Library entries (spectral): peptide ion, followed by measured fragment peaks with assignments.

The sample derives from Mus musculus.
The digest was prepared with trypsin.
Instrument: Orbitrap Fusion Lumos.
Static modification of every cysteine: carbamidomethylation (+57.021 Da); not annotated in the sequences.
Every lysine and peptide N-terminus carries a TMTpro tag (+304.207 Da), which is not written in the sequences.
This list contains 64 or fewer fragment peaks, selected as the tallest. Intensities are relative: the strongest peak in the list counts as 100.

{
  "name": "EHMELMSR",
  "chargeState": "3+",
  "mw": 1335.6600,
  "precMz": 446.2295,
  "peaks": [[104.053, 20.7, "immonium M"], [110.072, 81.0, "immonium H"], [112.087, 2.8, "immonium R-NH3"], [116.071, 2.3], [120.082, 2.2], [136.076, 3.5], [149.046, 26.4], [150.046, 9.7], [158.094, 5.3, "y1-NH3+"], [167.056, 15.3], [168.056, 8.9], [175.119, 13.0, "y1+"], [192.682, 1.5], [215.140, 2.6, "EL-CO internal"], [217.139, 2.6], [220.262, 1.6], [221.105, 1.9], [223.064, 3.5], [225.044, 10.3], [226.045, 10.6], [228.024, 1.7], [243.136, 4.9, "EL internal"], [245.126, 10.8, "y2-NH3+"], [261.092, 4.1, "ME internal"], [262.152, 5.0, "y2+"], [263.163, 2.5], [267.107, 1.9], [269.108, 2.7, "HM internal"], [272.166, 6.7], [286.163, 15.1, "b2++"], [305.217, 5.1, "whole tag"], [324.990, 3.3], [325.990, 9.9], [341.020, 11.3], [342.021, 29.4], [342.998, 2.3], [343.999, 6.2], [351.684, 3.3, "b3++"], [359.031, 31.2], [360.031, 100.0], [374.177, 4.7, "MEL internal"], [376.169, 3.9, "y3-NH3+"], [393.193, 5.7, "y3+"], [406.265, 7.8, "a1+"], [416.205, 4.4, "b4++"], [430.090, 3.2], [433.255, 3.4], [434.259, 53.0, "b1+"], [452.219, 1.9, "y7++"], [506.279, 16.2, "y4+"], [543.324, 4.9, "a2+"], [571.317, 18.8, "b2+"], [617.311, 5.3, "y5-H2O+"], [635.320, 20.6, "y5+"], [766.364, 18.8, "y6+"], [903.414, 3.4, "y7+"]]
}
Probability: 99%

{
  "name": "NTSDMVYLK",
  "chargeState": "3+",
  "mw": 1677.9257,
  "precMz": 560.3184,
  "peaks": [[102.055, 1.7], [104.053, 21.3, "immonium M"], [110.072, 1.8], [119.049, 2.0], [136.076, 53.2, "immonium Y"], [143.118, 1.1], [203.122, 1.6], [230.171, 8.1], [233.181, 1.0], [235.144, 1.2], [237.653, 1.5], [246.659, 2.3], [249.161, 6.3, "YL-CO internal"], [277.156, 1.1, "YL internal"], [286.163, 4.2], [295.168, 1.0], [305.216, 5.1, "whole tag"], [352.682, 2.6], [388.290, 1.1], [419.260, 8.2, "b1+"], [450.320, 2.7], [451.322, 46.7, "y1+"], [502.297, 1.1, "b2-H2O+"], [520.306, 5.2, "b2+"], [563.403, 1.6], [564.406, 26.0, "y2+"], [589.328, 2.1, "b3-H2O+"], [607.339, 3.8, "b3+"], [624.367, 1.3], [650.380, 2.2], [652.363, 2.3], [704.352, 3.1, "b4-H2O+"], [705.342, 2.3, "b4-NH3+"], [721.368, 4.9], [722.366, 100.0, "b4+"], [727.469, 17.2, "y3+"], [747.406, 1.2], [825.414, 5.7, "a5+"], [852.407, 1.4], [853.407, 39.0, "b5+"], [924.485, 3.7, "a6+"], [952.476, 9.7, "b6+"]]
}
Probability: 99%

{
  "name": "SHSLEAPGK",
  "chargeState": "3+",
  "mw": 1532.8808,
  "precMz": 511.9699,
  "peaks": [[102.056, 4.0, "immonium E"], [110.072, 34.3, "immonium H"], [136.077, 2.2], [141.103, 3.8], [155.083, 4.2, "PG internal"], [155.118, 2.3], [173.093, 2.8], [173.129, 13.0, "SL-CO internal"], [175.120, 3.0], [201.124, 6.6, "SL internal"], [225.099, 3.1, "HS internal"], [230.171, 14.1], [242.155, 4.9], [243.135, 3.7, "LE internal"], [250.151, 2.2], [251.160, 57.2], [256.152, 7.3, "b2-H2O++"], [264.658, 2.6], [265.158, 71.5, "b2++"], [285.671, 14.0], [293.669, 4.9], [294.676, 38.1], [299.668, 63.6, "b3-H2O++"], [303.202, 36.5, "y3++"], [305.216, 10.9, "whole tag"], [308.173, 3.7], [308.674, 100.0, "b3++"], [342.213, 19.8], [350.686, 2.2], [351.219, 11.9], [356.211, 21.5, "b4-H2O++"], [364.253, 2.6, "a1+"], [365.217, 12.2, "b4++"], [374.238, 4.3], [388.289, 3.2], [392.248, 30.4, "b1+"], [415.740, 4.8], [420.732, 5.8, "b5-H2O++"], [429.738, 15.4, "b5++"], [433.258, 2.7], [449.276, 2.5], [450.283, 3.3], [451.325, 20.8, "y1+"], [456.253, 2.2, "b6-H2O++"], [501.313, 9.3, "a2+"], [508.344, 68.1, "y2+"], [529.308, 25.6, "b2+"], [547.323, 2.3], [563.305, 3.2], [588.346, 8.9, "a3+"], [598.329, 13.9, "b3-H2O+"], [604.402, 2.5], [605.397, 77.4, "y3+"], [616.340, 27.5, "b3+"], [676.434, 12.8, "y4+"], [701.433, 4.5, "a4+"], [711.416, 3.1, "b4-H2O+"], [729.427, 6.2, "b4+"], [787.469, 2.5, "y5-H2O+"], [805.481, 3.7, "y5+"], [830.475, 3.2, "a5+"], [858.466, 14.1, "b5+"], [867.475, 2.4], [929.504, 3.0, "b6+"]]
}
Probability: 99%